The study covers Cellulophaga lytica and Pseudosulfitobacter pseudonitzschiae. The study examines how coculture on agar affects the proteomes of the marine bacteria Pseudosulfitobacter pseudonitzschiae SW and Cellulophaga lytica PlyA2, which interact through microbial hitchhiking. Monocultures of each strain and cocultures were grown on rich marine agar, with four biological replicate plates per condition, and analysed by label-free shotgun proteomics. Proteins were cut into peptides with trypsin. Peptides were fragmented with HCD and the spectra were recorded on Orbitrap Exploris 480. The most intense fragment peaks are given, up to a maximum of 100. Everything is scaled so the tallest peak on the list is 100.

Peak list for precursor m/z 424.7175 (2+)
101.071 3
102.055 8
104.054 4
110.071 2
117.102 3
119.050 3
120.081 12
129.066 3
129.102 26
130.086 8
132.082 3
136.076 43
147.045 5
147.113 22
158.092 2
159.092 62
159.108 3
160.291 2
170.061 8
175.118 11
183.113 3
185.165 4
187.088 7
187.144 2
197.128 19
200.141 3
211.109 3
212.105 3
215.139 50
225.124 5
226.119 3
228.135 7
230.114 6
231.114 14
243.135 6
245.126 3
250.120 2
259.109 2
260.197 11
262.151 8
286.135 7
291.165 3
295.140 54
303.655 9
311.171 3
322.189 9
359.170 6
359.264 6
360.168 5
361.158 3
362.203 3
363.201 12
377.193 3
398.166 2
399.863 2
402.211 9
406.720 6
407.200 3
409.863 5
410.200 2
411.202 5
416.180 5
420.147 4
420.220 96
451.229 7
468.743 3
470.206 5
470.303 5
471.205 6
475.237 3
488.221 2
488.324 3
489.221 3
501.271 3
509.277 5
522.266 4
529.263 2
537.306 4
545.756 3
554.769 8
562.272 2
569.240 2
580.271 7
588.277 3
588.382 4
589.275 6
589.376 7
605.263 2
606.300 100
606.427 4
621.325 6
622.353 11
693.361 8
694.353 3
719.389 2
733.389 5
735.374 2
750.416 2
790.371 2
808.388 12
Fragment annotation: 175.118 is y1 | 262.151 is y2 | 363.201 is y3 | 420.220 is y4 | 606.300 is y5 | 303.655 is y5++ | 719.389 is y6 | 243.135 is b2 | 158.092 is y1-NH3 | 245.126 is y2-NH3 | 402.211 is y4-H2O | 589.275 is y5-NH3 | 295.140 is y5-NH3++ | 225.124 is b2-H2O | 411.202 is b3-H2O | 102.055 is a1 | 215.139 is a2 | 159.092 is imm. W
Matches:
1. ELWGTSR - high, 99%
Mods: none; Formula: C37H57N11O12; Matched intensity: 49%; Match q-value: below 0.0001; From protein: 2OG-Fe(II) oxygenase (Celly_2923, F0RC76); Taxon: Cellulophaga lytica; Neutral mass: 847.420 Da; Stretches of unproven order: none
Looks chimeric with: VQLFASGK (2+, m/z 425.25): 147.113 is y1 | 228.135 is b2 | 291.165 is y3 | 362.203 is y4 | 509.277 is y5 | 750.416 is y7